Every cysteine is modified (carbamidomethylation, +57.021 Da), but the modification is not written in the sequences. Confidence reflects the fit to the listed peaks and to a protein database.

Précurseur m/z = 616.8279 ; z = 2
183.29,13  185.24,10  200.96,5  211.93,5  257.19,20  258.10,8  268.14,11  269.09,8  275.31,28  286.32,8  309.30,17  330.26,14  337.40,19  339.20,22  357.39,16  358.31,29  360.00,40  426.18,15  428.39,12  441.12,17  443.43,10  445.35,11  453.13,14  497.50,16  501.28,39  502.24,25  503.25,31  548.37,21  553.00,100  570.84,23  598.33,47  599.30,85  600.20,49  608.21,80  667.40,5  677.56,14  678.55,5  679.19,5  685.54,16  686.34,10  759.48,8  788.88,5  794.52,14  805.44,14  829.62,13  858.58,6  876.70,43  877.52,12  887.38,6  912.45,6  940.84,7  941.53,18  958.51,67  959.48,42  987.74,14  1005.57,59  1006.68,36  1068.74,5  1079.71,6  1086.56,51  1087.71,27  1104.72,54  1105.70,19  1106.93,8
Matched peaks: y10++ (553.00), precursor-H2O++ (608.21), b9 (958.51), y9 (1005.57), y10 (1104.72), b10 (1086.56), y8 (876.70), b9 isotope (959.48), y9 isotope (1006.68), y9++ (503.25), y2 (275.31), b10 isotope (1087.71), b3-H2O or y6++ (339.20), y5 (548.37), y2-H2O (257.19), y10 isotope (1105.70), b9-NH3 (941.53), b3 (357.39), b6 (685.54), y6 (677.56), y7 (805.44), b8 (829.62), y8 isotope (877.52), b4 (428.39), y8-H2O (858.58), b6-H2O (667.40), b10-H2O (1068.74), y6 isotope (678.55)
Plausible peptides: {"KVEAQEGSEKK": "99%"}
Mods: none
Calculated monoisotopic mass: 1231.6408 Da
Error: +0.3 ppm
Matched intensity: 57%
Bonds covered: 9 of 10
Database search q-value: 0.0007
Protein match: Small ribosomal subunit protein uS19 (rpsS, A6QJ88)
Order not fixed by the main ion series: G7-S8

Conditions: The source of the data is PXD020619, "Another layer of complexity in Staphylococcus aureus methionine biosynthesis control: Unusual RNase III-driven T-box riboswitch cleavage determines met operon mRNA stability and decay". The origin of the sample is Staphylococcus aureus subsp. aureus str. Newman. Conditions of this sample: strain: Newman; material: cells; medium: chemically defined medium without methionine; treatment: methionine addition after methionine deprivation; dose: 10 mM methionine. Proteolysis was carried out with trypsin. Expect fragment mass errors of up to 0.5 m/z.